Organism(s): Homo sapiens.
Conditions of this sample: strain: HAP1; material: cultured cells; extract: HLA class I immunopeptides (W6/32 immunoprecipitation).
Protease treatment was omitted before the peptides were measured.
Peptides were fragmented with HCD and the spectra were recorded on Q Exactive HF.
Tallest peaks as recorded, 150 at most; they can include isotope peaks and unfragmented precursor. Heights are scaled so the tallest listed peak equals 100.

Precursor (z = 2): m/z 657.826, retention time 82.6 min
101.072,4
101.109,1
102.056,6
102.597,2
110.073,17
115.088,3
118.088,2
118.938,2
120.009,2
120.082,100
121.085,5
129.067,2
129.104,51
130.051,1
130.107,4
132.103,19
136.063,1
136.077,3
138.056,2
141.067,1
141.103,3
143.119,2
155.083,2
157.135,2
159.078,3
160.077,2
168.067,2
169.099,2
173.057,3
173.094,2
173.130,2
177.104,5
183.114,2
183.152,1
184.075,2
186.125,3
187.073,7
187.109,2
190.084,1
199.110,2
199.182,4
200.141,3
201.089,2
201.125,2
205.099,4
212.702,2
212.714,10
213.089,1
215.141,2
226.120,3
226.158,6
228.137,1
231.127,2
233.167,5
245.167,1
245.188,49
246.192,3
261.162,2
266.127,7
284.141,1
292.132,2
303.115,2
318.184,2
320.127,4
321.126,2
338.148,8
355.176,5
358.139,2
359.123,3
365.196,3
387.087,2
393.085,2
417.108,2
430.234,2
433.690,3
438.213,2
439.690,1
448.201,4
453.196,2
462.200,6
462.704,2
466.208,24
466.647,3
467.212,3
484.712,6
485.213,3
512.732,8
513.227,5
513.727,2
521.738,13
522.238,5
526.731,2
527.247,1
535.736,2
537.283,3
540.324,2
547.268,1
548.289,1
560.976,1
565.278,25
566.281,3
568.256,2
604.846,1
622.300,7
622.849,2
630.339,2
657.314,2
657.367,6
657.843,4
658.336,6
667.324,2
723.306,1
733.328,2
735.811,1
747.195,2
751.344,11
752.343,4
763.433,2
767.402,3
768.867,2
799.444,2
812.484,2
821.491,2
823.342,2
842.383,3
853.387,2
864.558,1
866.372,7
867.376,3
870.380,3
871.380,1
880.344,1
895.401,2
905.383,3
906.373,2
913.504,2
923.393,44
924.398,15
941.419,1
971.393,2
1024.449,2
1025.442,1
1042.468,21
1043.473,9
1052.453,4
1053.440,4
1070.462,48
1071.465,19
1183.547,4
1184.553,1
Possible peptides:
1. AEHQVGEDGFLL 0.99
Modifications: none
Formula: C58H87N15O20
Monoisotopic mass: 1313.6252 Da
Cleavages seen: 10 of 11
Observed mass: 1313.637 Da
Fragment annotation: immonium F at 120.082, y_2 at 245.188, b_10 at 1070.462, b_9 at 923.393, b_5 at 565.278, b_4 at 466.208, a_10 at 1042.468, y_1 at 132.103, b_10 isotope at 1071.465, immonium H at 110.073, b_9 isotope at 924.398, b_7 at 751.344, a_10 isotope at 1043.473, b_3 at 338.148, int. GE at 187.073, int. HQ at 266.127, b_8 at 866.372, b_6 at 622.300, immonium E at 102.056, b_9²⁺ at 462.200, immonium F isotope at 121.085, int. FL-CO at 233.167, int. GF-CO at 177.104, int. DGF at 320.127, b_10-NH3 at 1053.440, b_11 at 1183.547, b_7 isotope at 752.343, b_10-H2O at 1052.453, int. GF at 205.099, b_4-H2O at 448.201, immonium Q at 101.072, y_2 isotope at 246.192, b_5 isotope at 566.281, int. GE-CO at 159.078, int. HQV at 365.196, b_9-H2O at 905.383, int. QV-CO at 200.141, a_5 at 537.283, b_4 isotope at 467.212, int. DG at 173.057, b_8 isotope at 867.376, int. GEDG at 359.123, b_8²⁺ at 433.690, b_9²⁺ isotope at 462.704, b_9-NH3 at 906.373, int. FL at 261.162, b_10-H2O²⁺ at 526.731, b_10²⁺ at 535.736, b_9-H2O²⁺ at 453.196, a_9 at 895.401, b_2 at 201.089, int. GFL at 318.184, a_2 at 173.094, a_4 at 438.213, b_7-H2O at 733.328, b_11 isotope at 1184.553, b_5-H2O at 547.268, int. QV at 228.137